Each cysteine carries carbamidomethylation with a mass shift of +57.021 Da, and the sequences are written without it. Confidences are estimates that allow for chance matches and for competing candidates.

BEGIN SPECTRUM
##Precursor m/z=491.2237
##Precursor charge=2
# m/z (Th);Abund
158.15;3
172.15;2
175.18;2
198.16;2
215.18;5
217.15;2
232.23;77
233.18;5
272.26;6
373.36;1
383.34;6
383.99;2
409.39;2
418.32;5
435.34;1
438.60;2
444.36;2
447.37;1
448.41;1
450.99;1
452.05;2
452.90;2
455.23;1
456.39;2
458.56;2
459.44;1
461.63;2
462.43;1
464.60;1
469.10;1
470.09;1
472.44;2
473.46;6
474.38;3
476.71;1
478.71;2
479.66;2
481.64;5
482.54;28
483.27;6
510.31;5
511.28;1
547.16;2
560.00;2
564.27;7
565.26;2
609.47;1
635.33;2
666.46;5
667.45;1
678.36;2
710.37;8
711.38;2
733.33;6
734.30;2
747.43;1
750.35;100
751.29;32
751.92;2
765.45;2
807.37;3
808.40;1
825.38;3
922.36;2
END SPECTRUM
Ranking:
1. RDYEADGR 99%
Elemental formula: C39H60N14O16
Precursor error: +1.7 ppm
Cleavages seen: 5 of 7
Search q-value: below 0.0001
Measured neutral mass: 980.433 Da
Order taken from the database: Y3-E4, G7-R8
Explained peaks:
232.23  y2
710.37  y6
825.38  y7
272.26  b2
564.27  b4
635.33  b5
750.35  b6
158.15  y1-NH3
215.18  y2-NH3
733.33  b6-NH3
482.54  parent-H2O(2+)
565.26  b4 isotope
711.38  y6 isotope
734.30  b6-NH3 isotope
751.29  b6 isotope

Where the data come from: The sample was obtained from Magallana gigas. Experimental condition: material: gill mitochondria; extract: phosphoprotein-enriched mitochondrial proteins. Proteolysis was carried out with trypsin. Low-resolution MS/MS; allow 0.5 m/z on fragment masses.